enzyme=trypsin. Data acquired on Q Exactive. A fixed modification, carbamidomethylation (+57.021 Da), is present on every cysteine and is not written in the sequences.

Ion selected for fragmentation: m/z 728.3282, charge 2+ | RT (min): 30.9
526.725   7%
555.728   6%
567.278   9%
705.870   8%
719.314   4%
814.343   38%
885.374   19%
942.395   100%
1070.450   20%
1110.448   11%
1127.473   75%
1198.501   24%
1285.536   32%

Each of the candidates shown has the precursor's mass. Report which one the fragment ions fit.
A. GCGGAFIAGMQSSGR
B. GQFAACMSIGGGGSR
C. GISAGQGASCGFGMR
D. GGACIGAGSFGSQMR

C (GISAGQGASCGFGMR).

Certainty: firm, 99%
Matched peaks: 567.278 y5; 814.343 y7; 885.374 y8; 942.395 y9; 1070.450 y10; 1127.473 y11; 1198.501 y12; 1285.536 y13; 526.725 y10-H2O++; 1110.448 y11-NH3; 555.728 y11-NH3++; 719.314 precursor-H2O++